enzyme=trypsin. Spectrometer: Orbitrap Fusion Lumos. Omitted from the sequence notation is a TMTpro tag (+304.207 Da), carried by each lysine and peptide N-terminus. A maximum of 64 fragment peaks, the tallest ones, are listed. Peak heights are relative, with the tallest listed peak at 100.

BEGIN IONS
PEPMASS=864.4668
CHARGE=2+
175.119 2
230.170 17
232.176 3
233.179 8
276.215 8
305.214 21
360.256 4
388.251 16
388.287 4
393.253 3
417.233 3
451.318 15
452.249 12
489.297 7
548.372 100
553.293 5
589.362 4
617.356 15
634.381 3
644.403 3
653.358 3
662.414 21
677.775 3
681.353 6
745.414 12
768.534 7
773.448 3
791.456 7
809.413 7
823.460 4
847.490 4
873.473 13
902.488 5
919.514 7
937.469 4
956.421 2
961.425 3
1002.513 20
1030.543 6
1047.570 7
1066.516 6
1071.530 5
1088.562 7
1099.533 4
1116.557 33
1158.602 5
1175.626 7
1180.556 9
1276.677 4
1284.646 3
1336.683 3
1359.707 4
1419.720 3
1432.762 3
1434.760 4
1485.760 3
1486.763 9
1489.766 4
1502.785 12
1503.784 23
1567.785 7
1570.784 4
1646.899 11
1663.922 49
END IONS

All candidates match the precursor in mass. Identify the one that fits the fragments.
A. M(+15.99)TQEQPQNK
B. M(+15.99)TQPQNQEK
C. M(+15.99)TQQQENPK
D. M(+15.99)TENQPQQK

Answer: C
Ion matches (b and y): 7 for A, 7 for B, 15 for C and 5 for D.

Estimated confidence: 0.99
Fragment assignments:
548.372	y2
1116.557	b7-CH4SO
662.414	y3
305.214	cleaved tag
1002.513	b6-CH4SO
451.318	y1
617.356	b3-CH4SO
873.473	b5-CH4SO
452.249	b1
745.414	b4-CH4SO
1180.556	b7
809.413	b4
1175.626	y7
791.456	y4
1047.570	y6
489.297	b2-CH4SO
919.514	y5
1030.543	y6-NH3
681.353	b3
1066.516	b6
1158.602	y7-NH3
902.488	y5-NH3
553.293	b2
1276.677	y8
937.469	b5
653.358	a3
644.403	y3-H2O
773.448	y4-H2O